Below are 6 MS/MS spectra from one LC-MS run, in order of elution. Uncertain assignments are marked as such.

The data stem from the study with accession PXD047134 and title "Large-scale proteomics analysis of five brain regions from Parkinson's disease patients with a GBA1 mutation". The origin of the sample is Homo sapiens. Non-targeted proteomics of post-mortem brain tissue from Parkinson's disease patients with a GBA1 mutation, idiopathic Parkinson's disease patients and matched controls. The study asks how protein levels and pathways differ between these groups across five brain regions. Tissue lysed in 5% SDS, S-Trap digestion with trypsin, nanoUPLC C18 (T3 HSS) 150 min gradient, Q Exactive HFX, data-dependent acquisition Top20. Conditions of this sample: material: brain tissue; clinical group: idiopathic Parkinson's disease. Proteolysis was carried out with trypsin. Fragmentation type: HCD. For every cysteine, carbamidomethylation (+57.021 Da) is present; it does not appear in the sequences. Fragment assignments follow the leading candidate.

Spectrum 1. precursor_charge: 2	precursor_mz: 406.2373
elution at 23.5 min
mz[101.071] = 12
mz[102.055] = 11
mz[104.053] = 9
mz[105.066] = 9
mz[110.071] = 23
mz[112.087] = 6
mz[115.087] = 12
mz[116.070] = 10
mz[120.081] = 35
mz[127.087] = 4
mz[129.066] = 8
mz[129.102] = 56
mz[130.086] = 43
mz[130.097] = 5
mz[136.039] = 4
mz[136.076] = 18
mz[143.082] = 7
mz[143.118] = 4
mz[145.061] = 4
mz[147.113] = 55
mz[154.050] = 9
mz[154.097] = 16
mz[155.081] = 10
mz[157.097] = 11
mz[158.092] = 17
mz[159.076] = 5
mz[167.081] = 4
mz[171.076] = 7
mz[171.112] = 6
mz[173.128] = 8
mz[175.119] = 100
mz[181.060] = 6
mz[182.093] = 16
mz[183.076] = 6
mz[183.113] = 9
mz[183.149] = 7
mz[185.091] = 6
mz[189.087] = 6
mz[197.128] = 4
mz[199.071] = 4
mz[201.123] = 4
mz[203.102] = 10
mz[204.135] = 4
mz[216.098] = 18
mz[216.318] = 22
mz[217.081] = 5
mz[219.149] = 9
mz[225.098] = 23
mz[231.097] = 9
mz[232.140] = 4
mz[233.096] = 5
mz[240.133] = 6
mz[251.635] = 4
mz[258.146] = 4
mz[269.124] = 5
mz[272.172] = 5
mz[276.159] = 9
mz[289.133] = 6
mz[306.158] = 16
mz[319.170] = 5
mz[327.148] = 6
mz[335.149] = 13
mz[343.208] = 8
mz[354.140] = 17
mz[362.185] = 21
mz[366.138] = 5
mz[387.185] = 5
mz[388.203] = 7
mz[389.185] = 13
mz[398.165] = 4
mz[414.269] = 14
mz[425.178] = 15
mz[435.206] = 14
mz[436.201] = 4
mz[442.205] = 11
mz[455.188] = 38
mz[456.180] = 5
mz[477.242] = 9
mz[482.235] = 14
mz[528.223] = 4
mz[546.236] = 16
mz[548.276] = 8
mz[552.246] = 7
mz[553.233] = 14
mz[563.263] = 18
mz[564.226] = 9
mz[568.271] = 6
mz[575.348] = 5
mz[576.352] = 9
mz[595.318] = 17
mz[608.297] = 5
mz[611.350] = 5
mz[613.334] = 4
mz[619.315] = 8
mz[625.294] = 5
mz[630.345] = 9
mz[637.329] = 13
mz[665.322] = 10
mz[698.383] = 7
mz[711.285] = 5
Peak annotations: 147.113 is y1, 611.350 is y5, 698.383 is y6, 201.123 is b2, 129.102 is y1-H2O, 130.086 is y1-NH3, 258.146 is y2-H2O, 183.113 is b2-H2O, 173.128 is a2, 102.055 is imm(E), 110.071 is imm(H)
Assignment: LSVVHEK (confidence 0.65); else anything else (confidence 0.35)
Probably co-isolated: SHEAQVQEMR [z=3] - 175.119 is y1, 225.098 is b2, 306.158 is y2, 354.140 is b3, 425.178 is b4, 435.206 is y3, 553.233 is b5, 563.263 is y4

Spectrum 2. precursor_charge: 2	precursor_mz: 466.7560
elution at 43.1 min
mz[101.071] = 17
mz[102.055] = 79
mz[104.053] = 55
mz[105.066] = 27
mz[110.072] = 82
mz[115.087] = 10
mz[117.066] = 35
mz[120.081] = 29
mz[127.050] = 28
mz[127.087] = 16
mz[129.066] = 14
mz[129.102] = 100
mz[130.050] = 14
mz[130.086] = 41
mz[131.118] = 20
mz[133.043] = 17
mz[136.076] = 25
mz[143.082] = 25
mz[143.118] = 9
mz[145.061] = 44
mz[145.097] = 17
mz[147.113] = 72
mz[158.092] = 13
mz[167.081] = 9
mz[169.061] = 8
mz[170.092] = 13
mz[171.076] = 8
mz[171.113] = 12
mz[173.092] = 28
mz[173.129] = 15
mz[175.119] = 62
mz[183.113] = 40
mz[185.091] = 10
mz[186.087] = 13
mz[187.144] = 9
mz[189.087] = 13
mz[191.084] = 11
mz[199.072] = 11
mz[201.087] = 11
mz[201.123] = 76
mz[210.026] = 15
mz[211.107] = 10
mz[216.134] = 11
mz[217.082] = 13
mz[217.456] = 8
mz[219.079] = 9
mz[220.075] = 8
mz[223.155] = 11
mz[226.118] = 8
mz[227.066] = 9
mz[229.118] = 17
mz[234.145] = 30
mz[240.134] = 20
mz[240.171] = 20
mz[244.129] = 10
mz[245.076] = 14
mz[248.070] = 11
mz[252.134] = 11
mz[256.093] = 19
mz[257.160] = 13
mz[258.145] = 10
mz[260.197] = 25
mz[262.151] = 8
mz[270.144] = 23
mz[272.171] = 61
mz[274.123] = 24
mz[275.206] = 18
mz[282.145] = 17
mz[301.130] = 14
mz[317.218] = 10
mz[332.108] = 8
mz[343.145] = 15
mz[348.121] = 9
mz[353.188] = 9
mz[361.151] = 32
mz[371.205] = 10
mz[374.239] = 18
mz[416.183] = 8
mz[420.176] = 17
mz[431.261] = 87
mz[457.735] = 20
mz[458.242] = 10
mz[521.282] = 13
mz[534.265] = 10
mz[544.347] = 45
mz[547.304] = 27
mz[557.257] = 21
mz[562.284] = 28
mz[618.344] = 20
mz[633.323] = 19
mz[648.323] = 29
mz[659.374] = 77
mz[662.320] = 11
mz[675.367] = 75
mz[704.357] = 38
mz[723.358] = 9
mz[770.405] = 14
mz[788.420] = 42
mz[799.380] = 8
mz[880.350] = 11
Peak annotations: 147.113 is y1, 260.197 is y2, 547.304 is y5, 618.344 is y6, 675.367 is y7, 145.061 is b2, 258.145 is b3, 129.102 is y1-H2O, 130.086 is y1-NH3, 127.050 is b2-H2O, 240.134 is b3-H2O, 117.066 is a2, 458.242 is parent-NH3 2+, 102.055 is imm(E)
Assignment: GSLGATGEIK (confidence 0.90)
Calculated mass: 931.4975 Da
Matched intensity: 25%

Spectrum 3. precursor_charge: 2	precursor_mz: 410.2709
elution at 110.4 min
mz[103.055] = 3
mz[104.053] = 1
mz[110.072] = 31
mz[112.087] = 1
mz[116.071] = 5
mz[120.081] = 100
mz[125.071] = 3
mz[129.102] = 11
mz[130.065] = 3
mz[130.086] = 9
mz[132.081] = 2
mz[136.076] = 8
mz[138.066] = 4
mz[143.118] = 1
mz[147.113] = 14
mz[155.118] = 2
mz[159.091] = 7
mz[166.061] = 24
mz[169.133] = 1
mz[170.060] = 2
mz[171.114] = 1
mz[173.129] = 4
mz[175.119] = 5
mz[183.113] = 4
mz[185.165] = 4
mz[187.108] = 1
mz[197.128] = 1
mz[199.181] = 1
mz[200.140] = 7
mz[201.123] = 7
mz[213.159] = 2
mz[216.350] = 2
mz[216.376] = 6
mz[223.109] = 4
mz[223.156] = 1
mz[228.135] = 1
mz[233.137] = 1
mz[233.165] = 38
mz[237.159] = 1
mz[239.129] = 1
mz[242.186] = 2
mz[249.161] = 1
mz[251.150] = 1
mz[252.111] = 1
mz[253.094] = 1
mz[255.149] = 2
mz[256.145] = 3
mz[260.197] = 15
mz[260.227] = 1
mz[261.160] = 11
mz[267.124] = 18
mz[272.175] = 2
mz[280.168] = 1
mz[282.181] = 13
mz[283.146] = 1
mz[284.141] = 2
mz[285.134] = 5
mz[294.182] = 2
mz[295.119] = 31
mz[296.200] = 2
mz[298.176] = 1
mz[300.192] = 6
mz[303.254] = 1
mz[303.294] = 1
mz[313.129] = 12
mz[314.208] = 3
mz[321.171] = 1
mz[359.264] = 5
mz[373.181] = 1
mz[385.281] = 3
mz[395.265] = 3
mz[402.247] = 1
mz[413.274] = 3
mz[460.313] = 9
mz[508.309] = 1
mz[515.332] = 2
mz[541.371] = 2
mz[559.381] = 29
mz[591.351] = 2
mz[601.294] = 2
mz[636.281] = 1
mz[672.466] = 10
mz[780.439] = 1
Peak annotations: 147.113 is y1, 260.197 is y2, 359.264 is y3, 460.313 is y4, 559.381 is y5, 672.466 is y6, 261.160 is b2, 129.102 is y1-H2O, 130.086 is y1-NH3, 242.186 is y2-H2O, 541.371 is y5-H2O, 233.165 is a2, 173.129 is VT-CO internal, 183.113 is VT-H2O internal, 185.165 is LV-CO internal, 201.123 is VT internal, 213.159 is LV internal, 282.181 is VTV-H2O internal, 300.192 is VTV internal, 314.208 is LVT internal, 413.274 is LVTV internal, 120.081 is imm(F)
Assignment: FLVTVIK (confidence 0.95)
Calculated mass: 818.5266 Da
Matched intensity: 56%

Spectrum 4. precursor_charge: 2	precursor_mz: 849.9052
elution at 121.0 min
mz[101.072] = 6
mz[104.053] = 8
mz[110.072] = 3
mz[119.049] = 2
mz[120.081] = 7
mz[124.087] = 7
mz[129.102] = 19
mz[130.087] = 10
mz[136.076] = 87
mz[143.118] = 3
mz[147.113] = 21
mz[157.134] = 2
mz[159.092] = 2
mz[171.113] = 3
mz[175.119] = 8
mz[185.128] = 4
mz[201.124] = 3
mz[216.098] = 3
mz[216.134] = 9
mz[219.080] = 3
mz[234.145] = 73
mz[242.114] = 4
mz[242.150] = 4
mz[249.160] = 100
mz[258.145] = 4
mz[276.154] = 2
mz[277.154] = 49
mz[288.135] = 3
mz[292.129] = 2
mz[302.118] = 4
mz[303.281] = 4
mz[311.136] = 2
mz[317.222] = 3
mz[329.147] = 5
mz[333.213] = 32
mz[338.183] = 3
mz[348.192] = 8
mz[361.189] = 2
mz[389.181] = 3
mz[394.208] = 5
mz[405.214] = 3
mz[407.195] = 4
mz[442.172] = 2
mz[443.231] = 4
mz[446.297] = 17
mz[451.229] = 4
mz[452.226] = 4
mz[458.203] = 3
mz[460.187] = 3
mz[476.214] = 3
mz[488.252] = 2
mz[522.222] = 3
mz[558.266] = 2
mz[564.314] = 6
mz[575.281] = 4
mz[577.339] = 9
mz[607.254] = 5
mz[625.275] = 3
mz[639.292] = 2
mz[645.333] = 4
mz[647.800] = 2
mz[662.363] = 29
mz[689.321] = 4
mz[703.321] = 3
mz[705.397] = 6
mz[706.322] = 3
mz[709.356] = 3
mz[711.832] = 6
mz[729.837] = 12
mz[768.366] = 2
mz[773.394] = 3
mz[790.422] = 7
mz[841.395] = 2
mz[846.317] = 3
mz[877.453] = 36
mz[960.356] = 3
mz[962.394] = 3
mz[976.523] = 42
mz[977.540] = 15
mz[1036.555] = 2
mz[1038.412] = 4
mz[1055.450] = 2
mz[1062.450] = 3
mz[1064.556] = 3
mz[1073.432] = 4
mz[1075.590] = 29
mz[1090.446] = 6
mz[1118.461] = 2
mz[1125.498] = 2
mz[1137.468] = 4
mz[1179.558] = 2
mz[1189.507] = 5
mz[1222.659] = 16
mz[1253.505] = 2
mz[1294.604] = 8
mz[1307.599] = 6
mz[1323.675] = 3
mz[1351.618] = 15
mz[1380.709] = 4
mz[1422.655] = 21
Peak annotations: -
Assignment: no reliable match
Several fragments fit a peptide of similar m/z: MSTGTFVVSQPLNYR [z=2] - 175.119 is y1, 219.080 is b2, 338.183 is y2, 452.226 is y3, 662.363 is y5, 790.422 is y6, 877.453 is y7, 976.523 is y8, 1075.590 is y9, 1222.659 is y10

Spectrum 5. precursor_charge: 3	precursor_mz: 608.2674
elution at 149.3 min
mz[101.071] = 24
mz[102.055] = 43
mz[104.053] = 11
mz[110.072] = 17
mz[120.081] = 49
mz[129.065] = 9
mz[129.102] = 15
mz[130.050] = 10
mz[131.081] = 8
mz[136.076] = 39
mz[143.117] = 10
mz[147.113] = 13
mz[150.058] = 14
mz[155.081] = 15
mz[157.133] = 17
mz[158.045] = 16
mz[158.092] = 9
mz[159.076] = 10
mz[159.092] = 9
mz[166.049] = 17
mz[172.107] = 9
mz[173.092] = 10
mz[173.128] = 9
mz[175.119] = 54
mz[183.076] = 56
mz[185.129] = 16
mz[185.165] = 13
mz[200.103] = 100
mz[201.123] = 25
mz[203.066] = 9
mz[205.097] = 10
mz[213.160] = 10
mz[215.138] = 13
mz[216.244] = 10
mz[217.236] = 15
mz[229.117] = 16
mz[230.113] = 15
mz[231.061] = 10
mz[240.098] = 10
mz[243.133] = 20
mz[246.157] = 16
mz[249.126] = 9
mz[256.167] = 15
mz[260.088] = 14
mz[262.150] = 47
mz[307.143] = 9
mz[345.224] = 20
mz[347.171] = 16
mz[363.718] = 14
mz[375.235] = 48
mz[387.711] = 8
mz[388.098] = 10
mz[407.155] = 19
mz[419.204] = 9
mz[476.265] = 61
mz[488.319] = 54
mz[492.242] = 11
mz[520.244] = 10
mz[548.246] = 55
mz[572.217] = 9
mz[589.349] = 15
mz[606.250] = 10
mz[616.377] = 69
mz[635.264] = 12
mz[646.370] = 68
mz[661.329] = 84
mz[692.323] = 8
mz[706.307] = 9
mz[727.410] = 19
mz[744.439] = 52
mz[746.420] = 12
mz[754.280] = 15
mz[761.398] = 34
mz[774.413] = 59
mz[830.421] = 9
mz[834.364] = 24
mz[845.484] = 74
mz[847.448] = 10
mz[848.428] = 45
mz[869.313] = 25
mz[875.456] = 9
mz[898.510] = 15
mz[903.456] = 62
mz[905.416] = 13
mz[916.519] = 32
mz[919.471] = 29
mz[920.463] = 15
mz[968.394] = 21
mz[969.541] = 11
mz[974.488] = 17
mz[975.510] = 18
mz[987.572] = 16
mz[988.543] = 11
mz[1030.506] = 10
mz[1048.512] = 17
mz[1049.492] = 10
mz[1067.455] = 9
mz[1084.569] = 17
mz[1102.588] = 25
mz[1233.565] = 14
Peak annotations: -
Assignment: no confident match
Several fragments fit a peptide of similar m/z: RFDEILEASDGIMVAR [z=3] - 175.119 is y1, 246.157 is y2, 345.224 is y3, 419.204 is b3, 476.265 is y4, 548.246 is b4, 589.349 is y5, 646.370 is y6, 661.329 is b5, 761.398 is y7, 774.413 is b6, 848.428 is y8, 903.456 is b7, 919.471 is y9, 974.488 is b8, 1048.512 is y10

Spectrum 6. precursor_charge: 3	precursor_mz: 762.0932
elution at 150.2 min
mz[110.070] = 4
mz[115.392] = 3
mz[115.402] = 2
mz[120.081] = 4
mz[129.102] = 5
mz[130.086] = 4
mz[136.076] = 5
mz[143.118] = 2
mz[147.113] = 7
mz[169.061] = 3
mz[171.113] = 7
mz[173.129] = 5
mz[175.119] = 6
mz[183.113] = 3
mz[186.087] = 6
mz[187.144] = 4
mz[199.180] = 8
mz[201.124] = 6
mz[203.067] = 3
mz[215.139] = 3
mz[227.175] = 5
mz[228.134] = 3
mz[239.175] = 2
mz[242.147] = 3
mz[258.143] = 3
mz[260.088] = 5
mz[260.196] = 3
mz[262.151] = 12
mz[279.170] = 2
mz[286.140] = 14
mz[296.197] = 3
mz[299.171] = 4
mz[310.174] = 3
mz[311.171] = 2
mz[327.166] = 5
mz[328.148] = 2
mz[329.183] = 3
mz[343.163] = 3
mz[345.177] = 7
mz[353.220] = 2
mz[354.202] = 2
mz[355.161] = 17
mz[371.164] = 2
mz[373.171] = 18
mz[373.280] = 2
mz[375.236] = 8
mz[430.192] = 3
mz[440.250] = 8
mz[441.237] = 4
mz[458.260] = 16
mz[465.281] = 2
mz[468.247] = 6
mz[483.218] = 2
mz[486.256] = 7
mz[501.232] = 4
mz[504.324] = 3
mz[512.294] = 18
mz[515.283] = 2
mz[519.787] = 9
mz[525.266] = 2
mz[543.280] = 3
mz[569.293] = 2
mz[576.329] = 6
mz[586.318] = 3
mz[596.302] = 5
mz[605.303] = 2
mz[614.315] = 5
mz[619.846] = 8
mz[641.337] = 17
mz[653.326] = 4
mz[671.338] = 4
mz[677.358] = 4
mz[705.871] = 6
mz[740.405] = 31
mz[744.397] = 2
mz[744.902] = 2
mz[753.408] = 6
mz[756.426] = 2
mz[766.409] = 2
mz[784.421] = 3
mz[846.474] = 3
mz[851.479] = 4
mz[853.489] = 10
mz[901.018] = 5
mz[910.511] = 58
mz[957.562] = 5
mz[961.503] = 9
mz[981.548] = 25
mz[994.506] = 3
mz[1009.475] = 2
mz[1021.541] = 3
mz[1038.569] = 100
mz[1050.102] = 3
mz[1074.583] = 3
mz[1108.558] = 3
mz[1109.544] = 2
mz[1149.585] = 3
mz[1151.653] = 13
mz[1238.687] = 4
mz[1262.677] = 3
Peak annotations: -
Assignment: no peptide assigned
Several fragments fit a peptide of similar m/z: IITHPNFNGNTLDNDIMLIK [z=3] - 147.113 is y1, 227.175 is b2, 260.196 is y2, 373.280 is y3, 465.281 is b4, 504.324 is y4, 846.474 is y7, 961.503 is y8, 994.506 is b9, 1074.583 is y9, 1108.558 is b10